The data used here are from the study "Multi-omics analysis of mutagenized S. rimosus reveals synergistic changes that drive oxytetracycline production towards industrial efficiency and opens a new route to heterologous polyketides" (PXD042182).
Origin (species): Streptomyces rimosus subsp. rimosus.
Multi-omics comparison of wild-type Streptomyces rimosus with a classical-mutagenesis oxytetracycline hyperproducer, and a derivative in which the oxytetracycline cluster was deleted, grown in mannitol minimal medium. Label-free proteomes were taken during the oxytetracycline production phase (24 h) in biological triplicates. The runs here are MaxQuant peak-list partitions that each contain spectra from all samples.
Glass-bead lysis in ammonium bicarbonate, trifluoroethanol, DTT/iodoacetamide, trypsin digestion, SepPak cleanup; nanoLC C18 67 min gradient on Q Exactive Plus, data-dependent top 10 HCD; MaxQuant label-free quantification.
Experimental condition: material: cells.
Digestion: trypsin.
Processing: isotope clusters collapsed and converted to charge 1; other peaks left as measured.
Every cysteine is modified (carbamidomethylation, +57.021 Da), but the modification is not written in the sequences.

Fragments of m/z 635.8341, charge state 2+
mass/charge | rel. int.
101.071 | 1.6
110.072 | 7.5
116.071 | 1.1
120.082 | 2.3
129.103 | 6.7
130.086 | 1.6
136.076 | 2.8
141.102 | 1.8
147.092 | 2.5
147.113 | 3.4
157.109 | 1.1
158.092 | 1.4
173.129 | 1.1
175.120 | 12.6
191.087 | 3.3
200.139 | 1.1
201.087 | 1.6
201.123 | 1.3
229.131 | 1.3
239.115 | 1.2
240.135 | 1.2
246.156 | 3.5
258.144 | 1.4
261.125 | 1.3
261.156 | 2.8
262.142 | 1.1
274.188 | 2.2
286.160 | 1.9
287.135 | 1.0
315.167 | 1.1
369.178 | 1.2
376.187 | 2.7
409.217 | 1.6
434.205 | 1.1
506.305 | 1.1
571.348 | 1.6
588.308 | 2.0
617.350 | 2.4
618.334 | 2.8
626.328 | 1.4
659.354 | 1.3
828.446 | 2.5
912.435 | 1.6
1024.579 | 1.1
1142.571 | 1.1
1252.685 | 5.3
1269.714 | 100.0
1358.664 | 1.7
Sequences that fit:
1. KADQPAGLDLDK | 90%
Taxon: Streptomyces rimosus; Neutral mass: 1269.654 Da
Ions assigned: 101.071 immonium Q; 129.103 y1-H2O; 130.086 y1-NH3; 147.113 y1; 200.139 b2; 262.142 y2; 315.167 b3; 828.446 y8; 1142.571 y11